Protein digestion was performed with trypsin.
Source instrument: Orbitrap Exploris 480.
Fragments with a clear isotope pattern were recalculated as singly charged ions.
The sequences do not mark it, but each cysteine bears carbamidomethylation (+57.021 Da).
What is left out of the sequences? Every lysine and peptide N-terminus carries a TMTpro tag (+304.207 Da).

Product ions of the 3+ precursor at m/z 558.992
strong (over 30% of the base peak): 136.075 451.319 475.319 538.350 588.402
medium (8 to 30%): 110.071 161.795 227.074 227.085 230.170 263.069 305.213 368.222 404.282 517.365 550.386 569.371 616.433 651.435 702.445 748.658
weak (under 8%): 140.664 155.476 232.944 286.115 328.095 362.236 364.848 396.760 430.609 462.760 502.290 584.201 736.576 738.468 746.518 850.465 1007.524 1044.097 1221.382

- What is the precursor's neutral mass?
  In daltons, 1673.954, from (m/z − 1.00728) × 3.

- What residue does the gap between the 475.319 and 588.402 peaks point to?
  Subtraction gives 113.083, which matches the residue mass of leucine or isoleucine (L/I) (113.084).

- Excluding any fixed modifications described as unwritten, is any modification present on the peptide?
  Yes, the peptide is modified: oxidation on M4.

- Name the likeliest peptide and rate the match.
  1. GIIM(ox)DSSISK, 99%

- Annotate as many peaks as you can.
  263.069 (internal M(ox)D) | 305.213 (intact tag) | 362.236 (b(1)) | 451.319 (y(1)) | 475.319 (b(2)) | 538.350 (y(2)) | 588.402 (b(3)) | 651.435 (y(3)) | 738.468 (y(4)) | 850.465 (b(5))

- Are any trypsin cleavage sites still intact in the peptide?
  Zero.